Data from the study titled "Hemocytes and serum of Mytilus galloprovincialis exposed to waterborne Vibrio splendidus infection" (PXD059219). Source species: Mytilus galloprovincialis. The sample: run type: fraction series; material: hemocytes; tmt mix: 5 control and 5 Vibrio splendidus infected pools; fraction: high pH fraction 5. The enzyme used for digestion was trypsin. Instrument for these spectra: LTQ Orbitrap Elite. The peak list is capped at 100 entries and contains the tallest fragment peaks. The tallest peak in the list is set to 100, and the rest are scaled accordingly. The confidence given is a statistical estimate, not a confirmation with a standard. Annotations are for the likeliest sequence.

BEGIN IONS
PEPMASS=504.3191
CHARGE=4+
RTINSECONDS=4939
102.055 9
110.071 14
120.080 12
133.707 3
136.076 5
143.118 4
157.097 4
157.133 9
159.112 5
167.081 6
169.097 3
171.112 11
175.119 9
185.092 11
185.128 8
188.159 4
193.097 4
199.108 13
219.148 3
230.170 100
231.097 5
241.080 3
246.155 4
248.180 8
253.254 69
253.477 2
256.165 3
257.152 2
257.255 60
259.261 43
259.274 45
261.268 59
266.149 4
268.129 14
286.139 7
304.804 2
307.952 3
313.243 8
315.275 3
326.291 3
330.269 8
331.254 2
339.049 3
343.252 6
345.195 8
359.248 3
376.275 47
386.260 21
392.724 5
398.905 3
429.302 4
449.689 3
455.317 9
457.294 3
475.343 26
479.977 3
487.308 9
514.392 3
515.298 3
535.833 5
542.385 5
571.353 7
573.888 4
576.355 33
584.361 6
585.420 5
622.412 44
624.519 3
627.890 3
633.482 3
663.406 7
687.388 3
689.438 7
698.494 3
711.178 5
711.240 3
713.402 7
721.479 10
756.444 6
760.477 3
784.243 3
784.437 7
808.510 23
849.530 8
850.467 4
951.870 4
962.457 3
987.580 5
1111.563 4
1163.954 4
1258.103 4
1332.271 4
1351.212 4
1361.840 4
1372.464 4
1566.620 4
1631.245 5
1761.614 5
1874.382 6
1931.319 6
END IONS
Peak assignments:
tag ion 230.170
y1 376.275
y3 576.355
E immonium 102.055
b2 455.317
y2-H2O 487.308
a1 330.269
b6^2+ 571.353
y4 689.438
b8^2+ 663.406
b5^2+ 535.833
y1-NH3 359.248
y5 760.477
b7^2+ 627.890
Peptide: K[TMT6plex]PK[TMT6plex]EEAIALAEK[TMT6plex]
Posterior probability: 60%
Next best: [TMT6plex]-KPK[TMT6plex]EEAIALAEK[TMT6plex] 30%
The peaks do not settle the modification site.
Precursor neutral mass: 2013.247 Da